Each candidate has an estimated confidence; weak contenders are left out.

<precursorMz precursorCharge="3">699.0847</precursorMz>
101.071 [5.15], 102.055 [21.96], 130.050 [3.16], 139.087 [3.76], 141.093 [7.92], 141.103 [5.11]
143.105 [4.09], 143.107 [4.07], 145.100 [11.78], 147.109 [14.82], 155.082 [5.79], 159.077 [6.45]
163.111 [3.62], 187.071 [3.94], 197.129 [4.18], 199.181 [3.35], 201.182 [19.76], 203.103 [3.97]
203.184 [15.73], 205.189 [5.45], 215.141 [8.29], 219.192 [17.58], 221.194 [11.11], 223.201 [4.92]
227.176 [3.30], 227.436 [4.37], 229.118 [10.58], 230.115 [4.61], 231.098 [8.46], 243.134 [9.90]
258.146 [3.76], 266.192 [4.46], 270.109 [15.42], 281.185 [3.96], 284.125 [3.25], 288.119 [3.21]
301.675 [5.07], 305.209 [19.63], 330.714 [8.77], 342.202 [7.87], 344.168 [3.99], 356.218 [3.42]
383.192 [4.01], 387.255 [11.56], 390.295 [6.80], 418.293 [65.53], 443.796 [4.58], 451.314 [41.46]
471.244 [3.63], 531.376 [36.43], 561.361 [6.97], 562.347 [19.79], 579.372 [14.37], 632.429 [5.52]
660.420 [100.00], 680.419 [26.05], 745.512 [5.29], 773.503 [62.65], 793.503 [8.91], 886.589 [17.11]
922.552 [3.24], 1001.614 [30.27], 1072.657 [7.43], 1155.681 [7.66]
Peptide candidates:
1) [iTRAQ8plex]-IIELLN[Deamidated]ATELTQK[iTRAQ8plex], firm, 99%
Modifications: an iTRAQ 8-plex tag on the N-terminus, deamidation on N6 and an iTRAQ 8-plex tag on K13
Molecular formula: C80[13C]14H163N21[15N]2O29
Error: -3.6 ppm
Explained intensity: 74%
Order not fixed by the main ion series: none
Marked peaks:
101.071 [5.15] Imm-Q, 102.055 [21.96] Imm-E, 130.050 [3.16] n/a, 139.087 [3.76] n/a, 141.093 [7.92] n/a, 141.103 [5.11] n/a
143.105 [4.09] n/a, 143.107 [4.07] n/a, 145.100 [11.78] n/a, 147.109 [14.82] n/a, 155.082 [5.79] n/a, 159.077 [6.45] int(N[Deamidated]A-CO)
163.111 [3.62] n/a, 187.071 [3.94] int(N[Deamidated]A), 197.129 [4.18] n/a, 199.181 [3.35] int(LL-CO), 201.182 [19.76] n/a, 203.103 [3.97] int(TE-CO)
203.184 [15.73] n/a, 205.189 [5.45] n/a, 215.141 [8.29] n/a, 219.192 [17.58] n/a, 221.194 [11.11] n/a, 223.201 [4.92] n/a
227.176 [3.30] int(LL), 227.436 [4.37] n/a, 229.118 [10.58] int(LN[Deamidated]), 230.115 [4.61] n/a, 231.098 [8.46] int(TE), 243.134 [9.90] int(IE)
258.146 [3.76] n/a, 266.192 [4.46] n/a, 270.109 [15.42] int(N[Deamidated]AT-H2O), 281.185 [3.96] n/a, 284.125 [3.25] n/a, 288.119 [3.21] int(N[Deamidated]AT)
301.675 [5.07] n/a, 305.209 [19.63] whole tag, 330.714 [8.77] n/a, 342.202 [7.87] int(LLN[Deamidated]), 344.168 [3.99] n/a, 356.218 [3.42] int(IEL)
383.192 [4.01] n/a, 387.255 [11.56] n/a, 390.295 [6.80] a1, 418.293 [65.53] b1, 443.796 [4.58] n/a, 451.314 [41.46] y1
471.244 [3.63] int(ELLN[Deamidated]), 531.376 [36.43] b2, 561.361 [6.97] y2-H2O, 562.347 [19.79] y2-NH3, 579.372 [14.37] y2, 632.429 [5.52] a3
660.420 [100.00] b3, 680.419 [26.05] y3, 745.512 [5.29] a4, 773.503 [62.65] b4, 793.503 [8.91] y4, 886.589 [17.11] b5
922.552 [3.24] y5, 1001.614 [30.27] b6, 1072.657 [7.43] b7, 1155.681 [7.66] b8-H2O

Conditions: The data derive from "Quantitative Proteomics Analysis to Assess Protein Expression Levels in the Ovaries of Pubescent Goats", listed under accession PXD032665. The sample comes from Capra hircus. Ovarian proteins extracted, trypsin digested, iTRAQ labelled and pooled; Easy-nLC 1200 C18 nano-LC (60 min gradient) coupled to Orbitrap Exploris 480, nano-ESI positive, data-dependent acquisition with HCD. Experimental condition: strain: Anhui white goat; material: ovary; itraq mix: prepubertal and pubertal ovaries. The protease used was trypsin.